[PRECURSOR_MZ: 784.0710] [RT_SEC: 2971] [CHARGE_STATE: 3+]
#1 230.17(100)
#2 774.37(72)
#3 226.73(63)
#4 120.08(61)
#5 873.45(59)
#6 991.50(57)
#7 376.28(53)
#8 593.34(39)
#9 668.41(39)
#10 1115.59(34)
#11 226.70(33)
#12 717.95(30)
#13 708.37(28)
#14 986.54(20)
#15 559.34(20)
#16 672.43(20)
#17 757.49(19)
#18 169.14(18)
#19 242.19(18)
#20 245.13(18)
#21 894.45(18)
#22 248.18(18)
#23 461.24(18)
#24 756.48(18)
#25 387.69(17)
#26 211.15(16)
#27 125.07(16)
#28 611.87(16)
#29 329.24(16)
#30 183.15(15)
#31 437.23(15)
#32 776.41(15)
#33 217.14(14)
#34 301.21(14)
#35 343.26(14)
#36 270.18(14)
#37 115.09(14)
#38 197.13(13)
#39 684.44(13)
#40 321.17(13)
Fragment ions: 376.28 y1, 593.34 y3, 708.37 y4, 894.45 y5, 991.50 y6, 301.21 b1, 461.24 b2, 774.37 b5, 873.45 b6, 986.54 b7, 1115.59 b8, 230.17 intact tag
Peptide call: [TMT6plex]-AC[Carbamidomethyl]PTDVLEMIPWDGC[Carbamidomethyl]K[TMT6plex]
Reliability: confident
Close rivals: nothing close
PTMs: a TMT 6/10/11-plex tag on the N-terminus, carbamidomethylation on C2, carbamidomethylation on C15 and a TMT 6/10/11-plex tag on K16
Calculated monoisotopic mass: 2349.1573 Da
Mass error: +14.4 ppm
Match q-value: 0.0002
Protein: Photosystem I iron-sulfur center (psaC, P62090)
Residues: 20-35
Neutral mass: 2349.191 Da
Order not fixed by the main ion series: P3-D5, M9-I10, G14-C15

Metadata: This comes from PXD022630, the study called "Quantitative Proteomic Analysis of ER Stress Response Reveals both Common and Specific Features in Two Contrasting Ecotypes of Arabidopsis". In terms of species, the sample is from Arabidopsis thaliana. Sample conditions: material: whole seedlings. Digestion protease: trypsin. Acquired on Q Exactive with HCD.